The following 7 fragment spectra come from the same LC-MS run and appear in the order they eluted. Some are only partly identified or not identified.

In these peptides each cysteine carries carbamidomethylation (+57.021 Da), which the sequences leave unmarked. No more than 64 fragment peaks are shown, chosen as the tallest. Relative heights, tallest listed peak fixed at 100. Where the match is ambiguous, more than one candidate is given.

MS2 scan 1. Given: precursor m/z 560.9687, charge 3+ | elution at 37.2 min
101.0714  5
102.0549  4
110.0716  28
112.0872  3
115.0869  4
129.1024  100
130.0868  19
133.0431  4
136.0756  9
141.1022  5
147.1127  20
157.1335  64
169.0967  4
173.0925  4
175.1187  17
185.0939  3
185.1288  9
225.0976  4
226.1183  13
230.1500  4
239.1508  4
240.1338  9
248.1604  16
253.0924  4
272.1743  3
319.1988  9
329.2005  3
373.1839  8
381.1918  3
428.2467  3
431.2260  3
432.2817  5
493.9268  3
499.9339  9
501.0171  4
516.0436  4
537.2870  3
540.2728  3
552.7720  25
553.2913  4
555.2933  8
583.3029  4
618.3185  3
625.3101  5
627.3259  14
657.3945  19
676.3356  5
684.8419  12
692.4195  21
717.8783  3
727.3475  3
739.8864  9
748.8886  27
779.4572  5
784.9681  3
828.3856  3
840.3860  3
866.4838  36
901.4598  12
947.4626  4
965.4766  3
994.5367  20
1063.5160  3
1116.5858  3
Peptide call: AIKDHSKDEPQLATK
Confidence: 99%
Precursor error: +0.0 ppm | Explained intensity: 68% | Source protein: Uncharacterized protein C1orf185 (C1orf185, Q5T7R7)
Assignments: {"101.0714": "imm. Q", "102.0549": "imm. E", "110.0716": "imm. H", "129.1024": "y(1)-H2O", "130.0868": "y(1)-NH3", "147.1127": "y(1)", "157.1335": "a(2)", "173.0925": "internal AT", "185.1288": "b(2)", "225.0976": "internal HS", "226.1183": "internal PQ", "230.1500": "y(2)-H2O", "248.1604": "y(2)", "253.0924": "internal DH", "319.1988": "y(3)", "329.2005": "y(6)²⁺", "428.2467": "b(4)", "432.2817": "y(4)", "537.2870": "y(14)³⁺", "552.7720": "b(10)-NH3²⁺", "555.2933": "precursor-NH3³⁺", "618.3185": "y(11)-H2O²⁺", "625.3101": "b(11)²⁺", "627.3259": "y(11)²⁺", "657.3945": "y(6)", "676.3356": "y(12)-NH3²⁺", "684.8419": "y(12)²⁺", "739.8864": "y(13)-H2O²⁺", "748.8886": "y(13)²⁺", "901.4598": "y(8)", "1116.5858": "y(10)"}

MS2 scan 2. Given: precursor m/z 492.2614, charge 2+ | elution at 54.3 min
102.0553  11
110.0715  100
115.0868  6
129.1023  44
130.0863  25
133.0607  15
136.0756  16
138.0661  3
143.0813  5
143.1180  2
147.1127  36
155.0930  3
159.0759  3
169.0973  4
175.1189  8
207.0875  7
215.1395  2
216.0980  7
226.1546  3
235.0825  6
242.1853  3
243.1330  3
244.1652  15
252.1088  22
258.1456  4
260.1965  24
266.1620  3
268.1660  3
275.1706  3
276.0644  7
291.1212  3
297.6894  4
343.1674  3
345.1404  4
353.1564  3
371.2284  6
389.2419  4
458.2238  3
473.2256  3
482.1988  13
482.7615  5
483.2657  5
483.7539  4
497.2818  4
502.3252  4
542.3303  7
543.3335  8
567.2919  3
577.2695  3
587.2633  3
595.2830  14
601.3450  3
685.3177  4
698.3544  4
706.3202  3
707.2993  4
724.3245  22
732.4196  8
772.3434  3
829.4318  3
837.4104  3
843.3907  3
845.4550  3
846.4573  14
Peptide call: HNTEIELK
Confidence: 99%
Precursor error: -0.1 ppm | Explained intensity: 70% | Source protein: Fibrous sheath-interacting protein 2 (FSIP2, Q5CZC0)
Assignments: {"102.0553": "imm. E", "110.0715": "imm. H", "129.1023": "y(1)-H2O", "130.0863": "y(1)-NH3", "147.1127": "y(1)", "215.1395": "internal EI-CO", "216.0980": "internal NT", "235.0825": "b(2)-NH3", "242.1853": "y(2)-H2O", "243.1330": "internal EI", "252.1088": "b(2)", "260.1965": "y(2)", "345.1404": "internal NTE", "353.1564": "b(3)", "371.2284": "y(3)-H2O", "389.2419": "y(3)", "458.2238": "internal NTEI", "473.2256": "internal TEIE", "482.1988": "b(4)", "502.3252": "y(4)", "567.2919": "a(5)", "577.2695": "b(5)-H2O", "595.2830": "b(5)", "706.3202": "b(6)-H2O", "707.2993": "b(6)-NH3", "724.3245": "b(6)", "732.4196": "y(6)", "829.4318": "y(7)-NH3", "837.4104": "b(7)", "846.4573": "y(7)"}

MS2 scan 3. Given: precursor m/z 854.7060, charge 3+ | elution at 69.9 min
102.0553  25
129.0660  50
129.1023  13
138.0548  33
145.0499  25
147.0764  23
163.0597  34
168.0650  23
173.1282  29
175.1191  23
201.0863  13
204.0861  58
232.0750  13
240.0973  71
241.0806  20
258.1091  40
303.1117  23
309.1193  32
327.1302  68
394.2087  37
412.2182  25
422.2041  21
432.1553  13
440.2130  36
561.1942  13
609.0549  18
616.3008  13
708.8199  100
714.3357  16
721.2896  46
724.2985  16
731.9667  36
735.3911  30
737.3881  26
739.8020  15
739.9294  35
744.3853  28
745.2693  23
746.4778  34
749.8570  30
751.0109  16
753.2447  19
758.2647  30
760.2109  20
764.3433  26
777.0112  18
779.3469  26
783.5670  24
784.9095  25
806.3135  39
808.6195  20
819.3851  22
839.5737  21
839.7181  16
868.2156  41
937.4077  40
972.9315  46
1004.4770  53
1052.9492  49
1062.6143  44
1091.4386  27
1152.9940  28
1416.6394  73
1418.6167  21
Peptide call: EQSICAAEEQPAEDGQGETNKN[+0.9840]R
Confidence: 65%
Alternative assignments: EQSICAAEEQPAEDGQGETN[+0.9840]KNR (20%)
The doubt is over which residue is modified.
Source protein: Translocation protein SEC63 homolog (SEC63, Q9UGP8)
Assignments (first sequence): {"102.0553": "a(1)", "175.1191": "y(1)", "240.0973": "b(2)-H2O", "241.0806": "b(2)-NH3", "258.1091": "b(2)", "303.1117": "internal CAA", "327.1302": "b(3)-H2O", "432.1553": "internal CAAE", "440.2130": "b(4)-H2O", "616.3008": "y(5)-NH3", "708.8199": "y(13)²⁺", "764.3433": "y(14)-NH3²⁺", "819.3851": "y(7)", "937.4077": "y(17)²⁺", "972.9315": "y(18)²⁺", "1004.4770": "y(9)", "1052.9492": "y(19)²⁺", "1152.9940": "y(21)²⁺", "1416.6394": "y(13)"}

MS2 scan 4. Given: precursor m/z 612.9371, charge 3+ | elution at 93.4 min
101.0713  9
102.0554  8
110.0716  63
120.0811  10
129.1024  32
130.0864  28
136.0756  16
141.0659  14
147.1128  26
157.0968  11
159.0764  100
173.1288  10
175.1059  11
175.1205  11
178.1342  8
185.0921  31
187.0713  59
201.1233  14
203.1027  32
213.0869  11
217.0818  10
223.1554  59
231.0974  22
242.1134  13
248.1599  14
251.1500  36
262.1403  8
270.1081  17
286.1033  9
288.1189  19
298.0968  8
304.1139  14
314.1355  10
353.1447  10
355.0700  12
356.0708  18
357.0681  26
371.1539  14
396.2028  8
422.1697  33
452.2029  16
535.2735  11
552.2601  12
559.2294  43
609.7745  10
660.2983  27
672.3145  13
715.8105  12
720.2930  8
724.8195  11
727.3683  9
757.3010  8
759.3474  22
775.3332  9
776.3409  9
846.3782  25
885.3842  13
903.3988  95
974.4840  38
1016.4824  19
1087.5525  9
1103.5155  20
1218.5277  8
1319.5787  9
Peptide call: DATTETDSLGSSLHCDK
Confidence: 99%
Precursor error: +2.8 ppm | Explained intensity: 77% | Source protein: Fibrous sheath-interacting protein 2 (FSIP2, Q5CZC0)
Assignments: {"102.0554": "imm. E", "110.0716": "imm. H", "129.1024": "y(1)-H2O", "130.0864": "y(1)-NH3", "147.1128": "y(1)", "159.0764": "a(2)", "173.1288": "internal SL-CO", "175.1059": "internal TT-CO", "185.0921": "internal TT-H2O", "187.0713": "b(2)", "201.1233": "internal SL", "203.1027": "internal TT", "213.0869": "internal TE-H2O", "217.0818": "internal TD", "223.1554": "internal LH-CO", "231.0974": "internal TE", "251.1500": "internal LH", "262.1403": "y(2)", "270.1081": "b(3)-H2O", "286.1033": "internal TDS-H2O", "288.1189": "b(3)", "298.0968": "internal HC", "304.1139": "internal TDS", "371.1539": "b(4)-H2O", "422.1697": "y(3)", "452.2029": "y(8)²⁺", "552.2601": "y(10)²⁺", "559.2294": "y(4)", "609.7745": "y(11)²⁺", "660.2983": "y(12)²⁺", "672.3145": "y(5)", "715.8105": "y(13)-H2O²⁺", "724.8195": "y(13)²⁺", "759.3474": "y(6)", "846.3782": "y(7)", "885.3842": "y(8)-H2O", "903.3988": "y(8)", "1016.4824": "y(9)", "1103.5155": "y(10)", "1319.5787": "y(12)"}

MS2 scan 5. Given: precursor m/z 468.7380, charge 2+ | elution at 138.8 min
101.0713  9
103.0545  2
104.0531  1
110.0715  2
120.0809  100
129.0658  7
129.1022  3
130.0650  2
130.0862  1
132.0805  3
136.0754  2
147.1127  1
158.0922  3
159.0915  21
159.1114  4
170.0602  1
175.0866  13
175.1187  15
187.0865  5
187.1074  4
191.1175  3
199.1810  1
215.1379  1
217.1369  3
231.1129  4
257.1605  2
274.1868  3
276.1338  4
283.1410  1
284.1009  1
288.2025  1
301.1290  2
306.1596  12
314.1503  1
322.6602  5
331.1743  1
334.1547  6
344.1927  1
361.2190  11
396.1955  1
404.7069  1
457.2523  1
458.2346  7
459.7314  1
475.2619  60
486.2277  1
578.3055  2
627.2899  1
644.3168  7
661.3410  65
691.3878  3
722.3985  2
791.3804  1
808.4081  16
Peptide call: GAFWNSVR
Confidence: 99%
Precursor error: +0.1 ppm | Explained intensity: 85% | Source protein: Mitochondria-eating protein (SPATA18, Q8TC71)
Assignments: {"101.0713": "a(2)", "120.0809": "imm. F", "129.0658": "b(2)", "158.0922": "y(1)-NH3", "159.0915": "imm. W", "159.1114": "internal SV-CO", "175.1187": "y(1)", "187.1074": "internal SV", "257.1605": "y(2)-NH3", "274.1868": "y(2)", "276.1338": "b(3)", "301.1290": "internal WN", "306.1596": "internal FW-CO", "322.6602": "y(5)-NH3²⁺", "331.1743": "y(5)²⁺", "334.1547": "internal FW", "344.1927": "y(3)-NH3", "361.2190": "y(3)", "396.1955": "y(6)-NH3²⁺", "404.7069": "y(6)²⁺", "457.2523": "y(4)-H2O", "458.2346": "y(4)-NH3", "459.7314": "precursor-H2O²⁺", "475.2619": "y(4)", "644.3168": "y(5)-NH3", "661.3410": "y(5)", "791.3804": "y(6)-NH3", "808.4081": "y(6)"}

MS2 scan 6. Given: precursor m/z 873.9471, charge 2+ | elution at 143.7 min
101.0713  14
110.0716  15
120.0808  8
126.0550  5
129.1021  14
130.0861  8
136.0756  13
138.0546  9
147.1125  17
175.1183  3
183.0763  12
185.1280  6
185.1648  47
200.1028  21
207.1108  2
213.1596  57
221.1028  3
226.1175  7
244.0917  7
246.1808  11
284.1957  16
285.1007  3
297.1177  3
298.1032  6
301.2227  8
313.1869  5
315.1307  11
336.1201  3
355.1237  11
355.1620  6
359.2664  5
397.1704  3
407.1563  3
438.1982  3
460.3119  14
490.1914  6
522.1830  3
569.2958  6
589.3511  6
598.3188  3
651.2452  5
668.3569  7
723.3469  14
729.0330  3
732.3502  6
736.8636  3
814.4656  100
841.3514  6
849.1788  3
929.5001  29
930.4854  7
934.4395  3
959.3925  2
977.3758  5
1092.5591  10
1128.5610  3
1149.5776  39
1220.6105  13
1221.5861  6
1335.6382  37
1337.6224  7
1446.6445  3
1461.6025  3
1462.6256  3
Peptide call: VLAQN[+0.9840]AGYDPQETLVK
Confidence: 99%
Precursor error: -2.3 ppm | Explained intensity: 77% | Source protein: T-complex protein 1 subunit zeta-2 (CCT6B, Q92526)
Assignments: {"101.0713": "imm. Q", "129.1021": "y(1)-H2O", "130.0861": "y(1)-NH3", "136.0756": "imm. Y", "147.1125": "y(1)", "185.1280": "internal LA", "185.1648": "a(2)", "200.1028": "internal AQ", "213.1596": "b(2)", "226.1175": "internal PQ", "244.0917": "internal QN[+0.9840]", "246.1808": "y(2)", "284.1957": "b(3)", "313.1869": "internal LAQ", "315.1307": "internal AQN[+0.9840]", "336.1201": "internal GYD", "355.1620": "internal PQE", "359.2664": "y(3)", "407.1563": "internal N[+0.9840]AGY", "460.3119": "y(4)", "569.2958": "internal PQETL", "589.3511": "y(5)", "598.3188": "b(6)", "668.3569": "internal PQETLV", "723.3469": "y(13)-H2O²⁺", "732.3502": "y(13)²⁺", "814.4656": "y(7)", "929.5001": "y(8)", "1092.5591": "y(9)", "1149.5776": "y(10)", "1220.6105": "y(11)", "1335.6382": "y(12)"}

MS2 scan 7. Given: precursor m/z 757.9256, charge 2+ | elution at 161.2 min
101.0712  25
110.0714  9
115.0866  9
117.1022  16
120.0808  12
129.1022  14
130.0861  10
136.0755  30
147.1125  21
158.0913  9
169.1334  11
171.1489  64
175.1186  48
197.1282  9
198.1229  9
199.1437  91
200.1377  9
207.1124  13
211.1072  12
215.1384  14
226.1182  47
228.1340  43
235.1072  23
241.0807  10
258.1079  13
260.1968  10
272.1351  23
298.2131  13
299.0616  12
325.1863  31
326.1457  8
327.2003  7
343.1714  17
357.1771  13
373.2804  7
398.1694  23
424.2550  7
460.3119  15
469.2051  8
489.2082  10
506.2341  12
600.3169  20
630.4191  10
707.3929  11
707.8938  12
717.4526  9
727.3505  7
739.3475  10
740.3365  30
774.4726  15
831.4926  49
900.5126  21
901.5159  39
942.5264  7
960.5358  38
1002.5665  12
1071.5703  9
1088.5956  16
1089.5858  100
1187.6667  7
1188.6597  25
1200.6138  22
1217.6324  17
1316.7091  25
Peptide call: VVVQEEGGSGLSLIK
Confidence: 99%
Precursor error: +1.0 ppm | Explained intensity: 52% | Source protein: Serine/threonine kinase-like domain-containing protein STKLD1 (STKLD1, Q8NE28)
Assignments: {"101.0712": "imm. Q", "129.1022": "y(1)-H2O", "130.0861": "y(1)-NH3", "147.1125": "y(1)", "171.1489": "a(2)", "199.1437": "b(2)", "200.1377": "internal VQ-CO", "228.1340": "internal VQ", "258.1079": "internal QE", "260.1968": "y(2)", "298.2131": "b(3)", "327.2003": "internal VVQ", "357.1771": "internal VQE", "373.2804": "y(3)", "460.3119": "y(4)", "600.3169": "y(12)-H2O²⁺", "630.4191": "y(6)", "717.4526": "y(7)", "774.4726": "y(8)", "831.4926": "y(9)", "942.5264": "y(10)-H2O", "960.5358": "y(10)", "1071.5703": "y(11)-H2O", "1089.5858": "y(11)", "1200.6138": "y(12)-NH3", "1217.6324": "y(12)", "1316.7091": "y(13)"}

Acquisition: Sample species: Homo sapiens. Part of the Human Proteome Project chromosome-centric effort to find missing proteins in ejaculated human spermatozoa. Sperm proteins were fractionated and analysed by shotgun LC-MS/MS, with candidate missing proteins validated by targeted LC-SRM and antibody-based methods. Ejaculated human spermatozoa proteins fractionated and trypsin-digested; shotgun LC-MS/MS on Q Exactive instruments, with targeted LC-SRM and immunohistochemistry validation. Conditions of this sample: material: ejaculated spermatozoa. Protease for the digest: trypsin. How were the ions fragmented? By HCD.